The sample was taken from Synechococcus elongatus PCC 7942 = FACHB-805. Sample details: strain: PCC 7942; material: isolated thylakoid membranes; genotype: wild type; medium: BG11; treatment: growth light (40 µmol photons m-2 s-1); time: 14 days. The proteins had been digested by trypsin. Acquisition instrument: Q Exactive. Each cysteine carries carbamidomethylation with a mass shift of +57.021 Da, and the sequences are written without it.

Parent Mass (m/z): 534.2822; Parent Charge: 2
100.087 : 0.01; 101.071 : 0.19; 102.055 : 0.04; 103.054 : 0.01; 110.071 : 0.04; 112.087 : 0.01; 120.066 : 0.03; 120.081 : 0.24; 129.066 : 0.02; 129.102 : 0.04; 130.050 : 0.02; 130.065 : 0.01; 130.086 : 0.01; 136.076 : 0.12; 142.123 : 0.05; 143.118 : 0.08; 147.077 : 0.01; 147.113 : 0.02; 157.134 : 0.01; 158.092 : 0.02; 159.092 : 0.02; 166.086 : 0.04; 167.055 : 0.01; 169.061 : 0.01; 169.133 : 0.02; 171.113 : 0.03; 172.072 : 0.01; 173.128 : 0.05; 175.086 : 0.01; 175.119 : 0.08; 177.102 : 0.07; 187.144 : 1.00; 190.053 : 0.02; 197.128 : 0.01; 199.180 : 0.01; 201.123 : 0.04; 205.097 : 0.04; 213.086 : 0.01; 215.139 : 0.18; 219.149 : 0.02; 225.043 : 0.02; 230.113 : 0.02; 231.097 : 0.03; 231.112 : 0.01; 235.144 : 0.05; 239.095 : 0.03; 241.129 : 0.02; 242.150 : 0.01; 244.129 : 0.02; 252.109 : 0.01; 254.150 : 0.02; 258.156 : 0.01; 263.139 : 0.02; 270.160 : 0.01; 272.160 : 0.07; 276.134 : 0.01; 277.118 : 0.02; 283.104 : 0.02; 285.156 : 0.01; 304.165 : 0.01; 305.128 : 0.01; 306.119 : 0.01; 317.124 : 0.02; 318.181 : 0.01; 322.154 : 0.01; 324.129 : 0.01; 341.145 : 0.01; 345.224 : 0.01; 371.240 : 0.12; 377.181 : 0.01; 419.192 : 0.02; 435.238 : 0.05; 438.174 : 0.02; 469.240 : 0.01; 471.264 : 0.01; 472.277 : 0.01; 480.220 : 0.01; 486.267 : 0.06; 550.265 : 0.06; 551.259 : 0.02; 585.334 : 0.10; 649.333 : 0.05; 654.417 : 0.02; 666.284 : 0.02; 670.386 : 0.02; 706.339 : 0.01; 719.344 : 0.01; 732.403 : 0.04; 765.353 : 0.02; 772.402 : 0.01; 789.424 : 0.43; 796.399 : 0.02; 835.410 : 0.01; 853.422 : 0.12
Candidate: TLGFVDLM(ox)R (confidence 99%)
Chemical formula: C47H78N12O14S; Mass error: +1.6 ppm; Share of listed intensity explained: 67%; Protein match: Ribulose bisphosphate carboxylase large chain (cbbL, Q31NB3); Protein's organism: Synechococcus elongatus; Measured neutral mass: 1066.550 Da; Order not fixed by the main ion series: T1-L2
Fragment matches: 112.087 imm(R-NH3) | 120.081 imm(F) | 143.118 internal LG-CO | 158.092 y(1)-NH3 | 171.113 internal LG | 175.119 y(1) | 177.102 internal GF-CO | 187.144 a(2) | 197.128 b(2)-H2O | 205.097 internal GF | 215.139 b(2) | 254.150 b(3)-H2O | 258.156 y(2)-CH4SO | 272.160 b(3) | 304.165 internal GFV | 305.128 y(2)-NH3 | 318.181 internal LGF | 322.154 y(2) | 371.240 y(3)-CH4SO | 419.192 internal GFVD | 435.238 y(3) | 486.267 y(4)-CH4SO | 550.265 y(4) | 585.334 y(5)-CH4SO | 649.333 y(5) | 732.403 y(6)-CH4SO | 789.424 y(7)-CH4SO | 796.399 y(6) | 835.410 y(7)-H2O | 853.422 y(7)